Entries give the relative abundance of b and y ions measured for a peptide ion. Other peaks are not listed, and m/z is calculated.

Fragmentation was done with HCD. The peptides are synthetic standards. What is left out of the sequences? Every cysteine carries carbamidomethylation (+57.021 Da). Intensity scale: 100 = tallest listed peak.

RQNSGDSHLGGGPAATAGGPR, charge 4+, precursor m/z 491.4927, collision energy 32
175.119 <3> = y1, 229.130 <3> = y5++, 272.172 <2> = y2,
279.653 <5> = y6++, 329.193 <9> = y3, 386.215 <80> = y4,
441.694 <18> = b8++, 457.252 <41> = y5, 484.749 <1> = y12++,
498.236 <10> = b9++, 502.906 <2> = b16+++, 526.747 <6> = b10++,
555.258 <8> = b11++, 558.299 <22> = y6, 583.768 <100> = b12++,
629.337 <7> = y7, 632.295 <9> = b13++, 658.290 <13> = b6,
667.813 <66> = b14++, 700.374 <3> = y8, 703.332 <21> = b15++,
753.856 <2> = b16++, 882.381 <5> = b8, 995.465 <3> = b9,
1166.530 <1> = b12

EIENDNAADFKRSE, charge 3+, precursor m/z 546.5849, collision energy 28
235.092 <2> = y2, 243.134 <12> = b2, 333.682 <14> = y5++,
391.194 <16> = y3, 426.714 <13> = y7++, 462.233 <17> = y8++,
519.254 <28> = y9++, 576.768 <46> = y10++, 633.789 <87> = y11++,
666.357 <7> = y5, 698.310 <100> = y12++, 754.852 <3> = y13++,
781.384 <5> = y6, 852.421 <5> = y7, 923.458 <2> = y8

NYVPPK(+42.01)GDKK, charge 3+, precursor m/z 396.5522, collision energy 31
147.113 <14> = y1, 275.208 <29> = y2, 278.114 <9> = b2,
357.711 <15> = y6++, 377.182 <5> = b3, 390.235 <1> = y3,
406.237 <100> = y7++, 447.256 <8> = y4, 455.771 <3> = y8++,
617.362 <6> = y5, 714.414 <38> = y6, 811.467 <16> = y7

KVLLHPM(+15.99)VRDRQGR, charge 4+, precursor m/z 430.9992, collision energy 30
175.119 <2> = y1, 228.171 <4> = b2, 258.654 <8> = y4++,
296.202 <2> = b5++, 341.255 <1> = b3, 360.199 <1> = y3,
377.533 <17> = y9+++, 423.219 <31> = y10+++, 454.339 <2> = b4,
460.914 <24> = y11+++, 498.609 <100> = y12+++, 516.300 <2> = y4,
531.632 <77> = y13+++, 565.796 <25> = y9++, 591.398 <3> = b5,
603.345 <1> = b10++, 634.325 <9> = y10++, 690.867 <5> = y11++

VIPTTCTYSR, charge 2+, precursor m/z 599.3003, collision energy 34
175.119 <15> = y1, 213.160 <9> = b2, 262.151 <2> = y2,
394.174 <5> = y6++, 425.214 <6> = y3, 493.224 <47> = y8++,
526.262 <16> = y4, 686.293 <25> = y5, 787.340 <56> = y6,
888.388 <54> = y7, 985.441 <100> = y8

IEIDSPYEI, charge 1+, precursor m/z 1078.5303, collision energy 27
243.134 <22> = b2, 424.208 <7> = y3, 521.261 <100> = y4,
558.277 <11> = b5, 608.293 <16> = y5, 655.330 <6> = b6,
723.320 <4> = y6, 818.393 <12> = b7, 947.436 <17> = b8

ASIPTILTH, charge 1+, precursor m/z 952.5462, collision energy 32
156.077 <100> = y1, 257.124 <60> = y2, 272.160 <5> = b3,
370.208 <42> = y3, 470.261 <11> = b5, 483.293 <14> = y4,
583.345 <9> = b6, 681.393 <61> = y6

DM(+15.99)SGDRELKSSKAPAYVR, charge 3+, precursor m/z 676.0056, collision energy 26
175.119 <11> = y1, 263.070 <4> = b2, 303.174 <8> = y5++,
402.740 <5> = y7++, 437.251 <3> = y3, 446.256 <4> = y8++,
489.772 <25> = y9++, 508.288 <3> = y4, 522.150 <5> = b5,
524.740 <7> = b9++, 553.819 <9> = y10++, 568.256 <11> = b10++,
605.341 <100> = y5, 610.362 <20> = y11++, 611.772 <9> = b11++,
675.820 <100> = b12++, 711.338 <79> = b13++, 752.933 <13> = y13++,
804.473 <13> = y7, 807.294 <11> = b7, 882.474 <18> = y16++,
891.505 <12> = y8, 920.378 <13> = b8, 926.449 <11> = b17++,
978.537 <18> = y9, 1048.473 <13> = b9